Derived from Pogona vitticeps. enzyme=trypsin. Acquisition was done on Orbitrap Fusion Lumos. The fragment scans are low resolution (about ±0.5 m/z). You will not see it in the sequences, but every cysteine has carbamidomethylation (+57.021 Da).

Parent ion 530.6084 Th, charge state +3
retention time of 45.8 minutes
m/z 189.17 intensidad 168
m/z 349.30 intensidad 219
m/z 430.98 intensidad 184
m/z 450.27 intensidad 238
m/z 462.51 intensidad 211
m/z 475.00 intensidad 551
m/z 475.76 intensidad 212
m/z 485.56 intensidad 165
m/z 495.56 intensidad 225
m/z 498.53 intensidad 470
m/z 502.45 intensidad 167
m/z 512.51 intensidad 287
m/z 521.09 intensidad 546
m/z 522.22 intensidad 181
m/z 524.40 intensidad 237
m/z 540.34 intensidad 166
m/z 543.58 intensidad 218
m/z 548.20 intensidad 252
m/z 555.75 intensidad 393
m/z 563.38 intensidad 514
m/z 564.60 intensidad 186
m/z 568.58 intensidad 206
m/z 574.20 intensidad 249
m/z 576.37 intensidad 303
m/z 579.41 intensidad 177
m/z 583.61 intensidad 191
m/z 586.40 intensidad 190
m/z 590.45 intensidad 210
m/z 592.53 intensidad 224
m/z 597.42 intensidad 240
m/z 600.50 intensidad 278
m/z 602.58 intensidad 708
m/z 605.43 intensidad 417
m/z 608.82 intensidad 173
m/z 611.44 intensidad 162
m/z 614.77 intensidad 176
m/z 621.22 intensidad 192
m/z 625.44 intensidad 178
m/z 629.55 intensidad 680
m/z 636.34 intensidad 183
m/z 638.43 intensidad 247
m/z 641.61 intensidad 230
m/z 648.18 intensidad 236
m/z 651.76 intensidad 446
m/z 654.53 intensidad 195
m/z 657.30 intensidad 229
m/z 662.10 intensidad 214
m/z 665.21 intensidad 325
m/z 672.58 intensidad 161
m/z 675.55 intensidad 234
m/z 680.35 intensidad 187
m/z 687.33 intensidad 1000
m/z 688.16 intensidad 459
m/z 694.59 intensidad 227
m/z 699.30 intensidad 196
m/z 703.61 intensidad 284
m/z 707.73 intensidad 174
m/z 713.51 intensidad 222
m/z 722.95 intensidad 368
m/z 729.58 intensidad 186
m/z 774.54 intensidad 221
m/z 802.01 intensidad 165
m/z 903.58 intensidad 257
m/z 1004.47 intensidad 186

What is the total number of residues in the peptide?
Residue count: 13.

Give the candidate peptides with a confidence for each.
1. SEGIYHEVVKLCR (confidence 98%)

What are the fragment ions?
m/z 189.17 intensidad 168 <a2>
m/z 349.30 intensidad 219 <unassigned>
m/z 430.98 intensidad 184 <unassigned>
m/z 450.27 intensidad 238 <unassigned>
m/z 462.51 intensidad 211 <unassigned>
m/z 475.00 intensidad 551 <unassigned>
m/z 475.76 intensidad 212 <unassigned>
m/z 485.56 intensidad 165 <unassigned>
m/z 495.56 intensidad 225 <unassigned>
m/z 498.53 intensidad 470 <unassigned>
m/z 502.45 intensidad 167 <unassigned>
m/z 512.51 intensidad 287 <unassigned>
m/z 521.09 intensidad 546 <y8(2+)>
m/z 522.22 intensidad 181 <unassigned>
m/z 524.40 intensidad 237 <unassigned>
m/z 540.34 intensidad 166 <unassigned>
m/z 543.58 intensidad 218 <unassigned>
m/z 548.20 intensidad 252 <unassigned>
m/z 555.75 intensidad 393 <unassigned>
m/z 563.38 intensidad 514 <unassigned>
m/z 564.60 intensidad 186 <unassigned>
m/z 568.58 intensidad 206 <unassigned>
m/z 574.20 intensidad 249 <unassigned>
m/z 576.37 intensidad 303 <y4>
m/z 579.41 intensidad 177 <unassigned>
m/z 583.61 intensidad 191 <unassigned>
m/z 586.40 intensidad 190 <unassigned>
m/z 590.45 intensidad 210 <unassigned>
m/z 592.53 intensidad 224 <unassigned>
m/z 597.42 intensidad 240 <unassigned>
m/z 600.50 intensidad 278 <unassigned>
m/z 602.58 intensidad 708 <y9(2+)>
m/z 605.43 intensidad 417 <unassigned>
m/z 608.82 intensidad 173 <unassigned>
m/z 611.44 intensidad 162 <unassigned>
m/z 614.77 intensidad 176 <unassigned>
m/z 621.22 intensidad 192 <unassigned>
m/z 625.44 intensidad 178 <unassigned>
m/z 629.55 intensidad 680 <unassigned>
m/z 636.34 intensidad 183 <unassigned>
m/z 638.43 intensidad 247 <unassigned>
m/z 641.61 intensidad 230 <unassigned>
m/z 648.18 intensidad 236 <unassigned>
m/z 651.76 intensidad 446 <unassigned>
m/z 654.53 intensidad 195 <unassigned>
m/z 657.30 intensidad 229 <unassigned>
m/z 662.10 intensidad 214 <unassigned>
m/z 665.21 intensidad 325 <unassigned>
m/z 672.58 intensidad 161 <unassigned>
m/z 675.55 intensidad 234 <y5>
m/z 680.35 intensidad 187 <unassigned>
m/z 687.33 intensidad 1000 <b6 or y11(2+)>
m/z 688.16 intensidad 459 <unassigned>
m/z 694.59 intensidad 227 <unassigned>
m/z 699.30 intensidad 196 <unassigned>
m/z 703.61 intensidad 284 <unassigned>
m/z 707.73 intensidad 174 <unassigned>
m/z 713.51 intensidad 222 <unassigned>
m/z 722.95 intensidad 368 <unassigned>
m/z 729.58 intensidad 186 <unassigned>
m/z 774.54 intensidad 221 <y6>
m/z 802.01 intensidad 165 <unassigned>
m/z 903.58 intensidad 257 <y7>
m/z 1004.47 intensidad 186 <unassigned>